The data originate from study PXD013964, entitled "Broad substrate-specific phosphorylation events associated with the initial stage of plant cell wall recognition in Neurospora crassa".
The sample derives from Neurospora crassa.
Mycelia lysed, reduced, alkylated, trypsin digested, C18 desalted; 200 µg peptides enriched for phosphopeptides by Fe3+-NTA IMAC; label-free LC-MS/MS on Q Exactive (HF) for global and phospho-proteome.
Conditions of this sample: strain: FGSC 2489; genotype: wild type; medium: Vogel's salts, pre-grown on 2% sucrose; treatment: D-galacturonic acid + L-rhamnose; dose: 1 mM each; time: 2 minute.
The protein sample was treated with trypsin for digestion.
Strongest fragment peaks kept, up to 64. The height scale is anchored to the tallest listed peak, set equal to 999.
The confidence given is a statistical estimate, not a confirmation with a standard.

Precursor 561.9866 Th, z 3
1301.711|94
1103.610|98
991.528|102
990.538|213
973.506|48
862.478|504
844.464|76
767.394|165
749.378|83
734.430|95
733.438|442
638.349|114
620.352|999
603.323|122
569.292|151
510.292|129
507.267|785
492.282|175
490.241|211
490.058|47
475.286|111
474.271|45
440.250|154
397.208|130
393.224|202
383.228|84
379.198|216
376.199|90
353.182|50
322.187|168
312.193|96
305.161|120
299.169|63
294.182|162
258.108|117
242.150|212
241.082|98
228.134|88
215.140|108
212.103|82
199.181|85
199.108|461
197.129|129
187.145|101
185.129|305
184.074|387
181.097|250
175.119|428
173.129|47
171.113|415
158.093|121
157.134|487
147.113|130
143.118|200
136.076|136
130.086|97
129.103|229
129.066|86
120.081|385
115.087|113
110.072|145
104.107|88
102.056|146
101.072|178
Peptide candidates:
1. IAPTPTLQEILNAFR (firm, 99%)
Mods: none | Elemental formula: C77H126N20O22 | Calculated monoisotopic mass: 1682.9356 Da | Error: +1.4 ppm | Intensity explained: 75% | Bonds covered: 11 of 14 | Protein match: Sec39 domain-containing protein (NCU01361, Q7RUD6) | Taxon: Neurospora crassa
Identified fragments:
  620.352 y5
  507.267 y4
  862.478 y7
  157.134 a2
  199.108 int. PT
  733.438 y6
  175.119 y1
  171.113 int. PT-CO
  120.081 immonium F
  185.129 b2
  181.097 int. PT-H2O
  990.538 y8
  242.150 int. LQ
  490.241 y4-NH3
  393.224 y3
  101.072 immonium Q
  322.187 y2
  294.182 int. PTL-H2O
  440.250 int. PTLQ
  569.292 int. PTLQE
  102.056 immonium E
  397.208 int. PTPT
  510.292 int. PTPTL
  197.129 int. TL-H2O
  603.323 y5-NH3
  158.093 y1-NH3
  305.161 y2-NH3
  258.108 int. QE
  638.349 int. PTPTLQ
  215.140 int. TL
  187.145 int. TL-CO
  1103.610 y9
  312.193 int. PTL
  1301.711 y11
  376.199 y3-NH3
  228.134 int. LN
  383.228 b4
  844.464 y7-H2O
  299.169 int. LNA
  973.506 y8-NH3